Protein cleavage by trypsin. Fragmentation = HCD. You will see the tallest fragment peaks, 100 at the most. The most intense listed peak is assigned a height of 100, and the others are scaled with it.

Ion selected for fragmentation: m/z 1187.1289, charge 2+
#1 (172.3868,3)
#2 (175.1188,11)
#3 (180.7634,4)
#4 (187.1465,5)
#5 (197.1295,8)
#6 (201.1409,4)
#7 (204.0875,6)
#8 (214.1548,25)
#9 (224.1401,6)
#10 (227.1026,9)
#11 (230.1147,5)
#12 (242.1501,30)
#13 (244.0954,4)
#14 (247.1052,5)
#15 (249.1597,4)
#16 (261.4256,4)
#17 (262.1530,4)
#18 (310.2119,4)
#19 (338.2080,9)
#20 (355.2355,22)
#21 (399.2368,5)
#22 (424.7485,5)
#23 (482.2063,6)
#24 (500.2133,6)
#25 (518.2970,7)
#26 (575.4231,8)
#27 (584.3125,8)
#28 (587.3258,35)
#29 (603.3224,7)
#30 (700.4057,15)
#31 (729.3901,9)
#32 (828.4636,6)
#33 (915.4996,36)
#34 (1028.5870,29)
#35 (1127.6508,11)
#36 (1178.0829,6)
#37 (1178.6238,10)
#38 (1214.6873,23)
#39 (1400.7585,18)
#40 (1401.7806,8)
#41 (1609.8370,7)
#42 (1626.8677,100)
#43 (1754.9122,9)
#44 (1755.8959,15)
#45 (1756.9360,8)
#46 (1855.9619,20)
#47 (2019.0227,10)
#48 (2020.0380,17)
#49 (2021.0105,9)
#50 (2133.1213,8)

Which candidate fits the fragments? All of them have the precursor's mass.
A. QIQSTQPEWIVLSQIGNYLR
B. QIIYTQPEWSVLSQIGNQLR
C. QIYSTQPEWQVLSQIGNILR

B, that is, QIIYTQPEWSVLSQIGNQLR. b and y ions matched to peaks: 2 for A, 16 for B and 2 for C.

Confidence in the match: 99%
Peaks accounted for: y1 at 175.1188, y5 at 587.3258, y6 at 700.4057, y7 at 828.4636, y8 at 915.4996, y9 at 1028.5870, y10 at 1127.6508, y11 at 1214.6873, y12 at 1400.7585, y14 at 1626.8677, y15 at 1754.9122, y16 at 1855.9619, y17 at 2019.0227, b2 at 242.1501, b3 at 355.2355, b4 at 518.2970, y3-NH3 at 399.2368, y14-NH3 at 1609.8370, b2-H2O at 224.1401, b3-NH3 at 338.2080, b6-H2O at 729.3901, a2 at 214.1548, prec-NH3++ at 1178.6238, internal PE at 227.1026, internal TQ at 230.1147, internal PEWS at 500.2133, y17 13C at 2020.0380